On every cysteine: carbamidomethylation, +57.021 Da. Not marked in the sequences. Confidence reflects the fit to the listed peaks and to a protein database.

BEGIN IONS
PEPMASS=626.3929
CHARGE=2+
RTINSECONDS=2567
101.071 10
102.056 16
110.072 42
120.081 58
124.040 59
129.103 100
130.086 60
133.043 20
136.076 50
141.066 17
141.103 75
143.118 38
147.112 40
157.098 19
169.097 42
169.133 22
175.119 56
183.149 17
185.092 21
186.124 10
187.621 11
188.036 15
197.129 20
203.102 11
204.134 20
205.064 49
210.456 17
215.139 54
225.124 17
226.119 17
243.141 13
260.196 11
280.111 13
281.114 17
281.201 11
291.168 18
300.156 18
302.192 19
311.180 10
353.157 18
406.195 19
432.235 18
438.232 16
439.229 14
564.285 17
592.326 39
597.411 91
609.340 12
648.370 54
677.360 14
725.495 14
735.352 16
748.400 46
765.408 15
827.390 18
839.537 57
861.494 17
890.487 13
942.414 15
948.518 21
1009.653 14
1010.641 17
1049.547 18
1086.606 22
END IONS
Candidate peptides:
  EIGINKPIVIR, probability 99%
Modifications: none
Precursor mass error: +0.2 ppm
Intensity explained: 19%
Bonds covered: 6 of 10
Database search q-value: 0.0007
Protein match: Succinate--CoA ligase [ADP-forming] subunit beta, mitochondrial (PHATRDRAFT_26921, B7FXA2)
Measured neutral mass: 1250.771 Da
Order not shown by the fragments: E1-I2, P7-I10
Explained peaks:
- a1, 102.056
- y1, 175.119
- a2, 215.139
- b2-18, 225.124
- b3, 300.156
- y5, 597.411
- y6, 725.495
- y7, 839.537
- y9, 1009.653

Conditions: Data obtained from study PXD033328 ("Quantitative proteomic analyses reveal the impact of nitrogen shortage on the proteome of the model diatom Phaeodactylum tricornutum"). Sample: Phaeodactylum tricornutum. Digestion of the proteins employed trypsin. Measured on Q Exactive HF (HCD).